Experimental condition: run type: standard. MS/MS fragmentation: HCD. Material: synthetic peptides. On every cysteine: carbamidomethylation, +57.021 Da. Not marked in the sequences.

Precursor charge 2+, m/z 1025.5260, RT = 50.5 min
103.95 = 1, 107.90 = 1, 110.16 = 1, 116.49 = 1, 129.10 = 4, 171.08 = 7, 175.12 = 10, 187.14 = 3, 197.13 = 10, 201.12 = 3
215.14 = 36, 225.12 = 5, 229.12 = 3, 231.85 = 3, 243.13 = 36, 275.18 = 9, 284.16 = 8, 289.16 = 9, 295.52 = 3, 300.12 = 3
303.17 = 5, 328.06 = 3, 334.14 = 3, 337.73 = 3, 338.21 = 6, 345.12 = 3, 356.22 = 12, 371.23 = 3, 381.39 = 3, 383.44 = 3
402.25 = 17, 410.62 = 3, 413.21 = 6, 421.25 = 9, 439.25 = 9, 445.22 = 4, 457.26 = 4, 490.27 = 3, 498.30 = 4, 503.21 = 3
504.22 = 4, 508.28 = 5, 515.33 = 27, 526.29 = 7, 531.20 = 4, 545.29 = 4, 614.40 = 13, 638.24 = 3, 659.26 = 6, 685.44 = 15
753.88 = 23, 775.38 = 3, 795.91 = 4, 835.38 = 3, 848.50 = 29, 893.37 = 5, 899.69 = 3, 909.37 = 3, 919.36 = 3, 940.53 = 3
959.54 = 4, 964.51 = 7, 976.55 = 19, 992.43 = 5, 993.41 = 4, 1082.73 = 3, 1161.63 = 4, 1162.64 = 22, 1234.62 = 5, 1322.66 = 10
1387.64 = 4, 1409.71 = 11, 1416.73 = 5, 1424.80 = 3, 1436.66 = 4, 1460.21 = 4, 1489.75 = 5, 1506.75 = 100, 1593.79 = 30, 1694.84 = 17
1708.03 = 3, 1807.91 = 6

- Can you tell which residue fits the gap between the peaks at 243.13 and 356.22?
  Measured gap 113.09 versus residue mass 113.08: a match to leucine or isoleucine (L/I).

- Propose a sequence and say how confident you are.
  EILTSPSCWQYAVLLNR
How sure: secure

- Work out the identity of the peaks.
  175.12 y1, 215.14 a2, 225.12 b2-H2O, 243.13 b2, 289.16 y2, 338.21 b3-H2O, 345.12 PSC internal, 356.22 b3, 402.25 y3, 439.25 b4-H2O, 457.26 b4, 498.30 y4-NH3, 515.33 y4, 526.29 b5-H2O, 531.20 PSCW internal, 614.40 y5, 638.24 CWQY internal, 659.26 PSCWQ internal, 685.44 y6, 753.88 y12++, 848.50 y7, 959.54 y8-NH3, 976.55 y8, 1162.64 y9, 1322.66 y10, 1409.71 y11, 1436.66 b12, 1489.75 y12-NH3, 1506.75 y12, 1593.79 y13, 1694.84 y14, 1807.91 y15

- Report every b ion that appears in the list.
  b2, b3, b4 and b12.